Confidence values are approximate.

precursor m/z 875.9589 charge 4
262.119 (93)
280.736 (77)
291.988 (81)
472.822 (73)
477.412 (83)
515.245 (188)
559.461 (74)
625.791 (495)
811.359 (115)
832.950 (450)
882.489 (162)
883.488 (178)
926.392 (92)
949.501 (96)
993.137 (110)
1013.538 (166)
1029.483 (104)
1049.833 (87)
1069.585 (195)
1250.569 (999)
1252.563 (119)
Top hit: KLPVNHTIIYELQDVFNLLPNLDIEDFC(+57.02)K
Assignment confidence: 60%
Interpreted peaks: 262.119 [internal-FN] | 625.791 [y10^2] | 811.359 [y6] | 832.950 [b14^2] | 882.489 [b15^2] | 926.392 [y7] | 1069.585 [b18^2] | 1250.569 [y10]

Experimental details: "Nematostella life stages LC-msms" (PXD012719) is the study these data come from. Organism(s): Nematostella vectensis. The peptides come from proteins digested with trypsin. How were the spectra acquired? On Q Exactive, using HCD.